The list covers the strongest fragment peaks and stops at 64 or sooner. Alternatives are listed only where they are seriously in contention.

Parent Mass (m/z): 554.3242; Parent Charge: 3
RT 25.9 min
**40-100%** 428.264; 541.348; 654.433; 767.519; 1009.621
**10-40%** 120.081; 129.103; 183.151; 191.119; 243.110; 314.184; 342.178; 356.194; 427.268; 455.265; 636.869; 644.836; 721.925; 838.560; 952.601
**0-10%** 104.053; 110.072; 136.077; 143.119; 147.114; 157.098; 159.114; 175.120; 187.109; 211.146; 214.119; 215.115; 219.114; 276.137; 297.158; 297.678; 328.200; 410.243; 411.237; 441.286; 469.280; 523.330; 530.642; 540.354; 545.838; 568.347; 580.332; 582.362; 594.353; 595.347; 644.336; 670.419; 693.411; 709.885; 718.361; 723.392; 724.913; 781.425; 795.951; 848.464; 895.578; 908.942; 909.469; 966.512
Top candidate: AFGLLEEKLETVRR
Certainty: 90%
Modified residues: none; Precursor error: +12.0 ppm; Protein match: Stage 0 sporulation protein A homolog (DEACI_0415, A0A8S0W6N8)
Assigned peaks:
m/z 175.120: y1
m/z 580.332: y9 2+
m/z 636.869: y10 2+
m/z 693.411: y11 2+
m/z 721.925: y12 2+
m/z 530.642: y13 3+
m/z 219.114: b2
m/z 276.137: b3
m/z 191.119: a2
m/z 120.081: imm. F
Probably mixed in: VGGGAILLPGVR [z=2] - b2 157.098, b3 214.119, b5 342.178, y4 428.264, b6 455.265, y5 541.348, b7 568.347, y6 654.433, y7 767.519, y8 838.560, y9 895.578, y10 952.601, y11 1009.621

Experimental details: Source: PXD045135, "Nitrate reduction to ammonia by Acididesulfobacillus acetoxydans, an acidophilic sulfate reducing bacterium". The sample was sourced from Acididesulfobacillus acetoxydans. Proteolysis was carried out with trypsin. The mass spectrometer used was Orbitrap Exploris 480, with HCD as the fragmentation method.